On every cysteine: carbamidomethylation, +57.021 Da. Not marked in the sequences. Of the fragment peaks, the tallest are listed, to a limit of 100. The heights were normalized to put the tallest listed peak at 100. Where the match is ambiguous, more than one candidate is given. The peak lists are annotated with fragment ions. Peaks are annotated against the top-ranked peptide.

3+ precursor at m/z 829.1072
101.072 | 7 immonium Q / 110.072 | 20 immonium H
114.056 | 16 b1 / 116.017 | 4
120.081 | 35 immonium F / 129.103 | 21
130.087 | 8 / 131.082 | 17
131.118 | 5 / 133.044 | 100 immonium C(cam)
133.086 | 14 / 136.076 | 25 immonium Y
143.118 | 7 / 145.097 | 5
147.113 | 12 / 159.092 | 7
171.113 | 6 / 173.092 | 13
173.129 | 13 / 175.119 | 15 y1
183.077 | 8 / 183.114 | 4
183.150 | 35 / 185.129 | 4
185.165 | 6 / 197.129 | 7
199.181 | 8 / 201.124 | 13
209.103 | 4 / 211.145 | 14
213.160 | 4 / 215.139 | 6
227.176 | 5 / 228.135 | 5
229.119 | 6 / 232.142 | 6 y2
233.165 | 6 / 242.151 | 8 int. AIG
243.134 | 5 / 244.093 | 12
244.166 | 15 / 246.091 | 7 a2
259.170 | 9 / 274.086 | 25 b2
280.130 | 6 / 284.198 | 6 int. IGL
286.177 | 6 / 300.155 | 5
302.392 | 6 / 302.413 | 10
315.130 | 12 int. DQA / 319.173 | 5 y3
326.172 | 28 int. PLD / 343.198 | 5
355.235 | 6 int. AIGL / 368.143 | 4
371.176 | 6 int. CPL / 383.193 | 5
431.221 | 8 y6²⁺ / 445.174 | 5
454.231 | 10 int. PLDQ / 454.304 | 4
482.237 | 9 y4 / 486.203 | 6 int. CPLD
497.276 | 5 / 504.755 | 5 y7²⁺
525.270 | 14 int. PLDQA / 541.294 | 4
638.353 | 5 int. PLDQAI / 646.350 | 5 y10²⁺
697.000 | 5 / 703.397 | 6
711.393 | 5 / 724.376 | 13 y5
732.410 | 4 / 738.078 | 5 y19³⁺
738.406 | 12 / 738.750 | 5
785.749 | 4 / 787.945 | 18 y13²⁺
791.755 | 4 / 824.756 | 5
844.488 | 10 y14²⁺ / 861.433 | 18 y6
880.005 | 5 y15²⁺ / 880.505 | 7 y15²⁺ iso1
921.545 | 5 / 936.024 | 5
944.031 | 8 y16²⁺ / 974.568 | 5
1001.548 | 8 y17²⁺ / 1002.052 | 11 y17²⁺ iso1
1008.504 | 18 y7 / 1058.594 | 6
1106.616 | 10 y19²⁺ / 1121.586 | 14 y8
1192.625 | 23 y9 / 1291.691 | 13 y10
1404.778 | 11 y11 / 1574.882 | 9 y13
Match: [Acetyl]-ACPLDQAIGLLVAIFHK[GG]YSGR 99%
Mods: acetylation on the N-terminus and a diglycine remnant of ubiquitin on K17
Calculated monoisotopic mass: 2484.2947 Da
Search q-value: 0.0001
Species: Homo sapiens
Observed mass: 2484.300 Da

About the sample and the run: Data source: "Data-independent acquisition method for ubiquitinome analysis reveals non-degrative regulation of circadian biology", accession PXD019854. Species of origin: Homo sapiens. Conditions of this sample: strain: U2OS; material: cells; treatment: MG132 (proteasome inhibitor); dose: 10 µM; time: 4 h; medium: DMEM with 10% fetal bovine serum; extract: diGly (K-ε-GG) antibody enrichment; fraction: pool P1. Protease for the digest: trypsin. MS2 spectra: HCD, acquired on Q Exactive.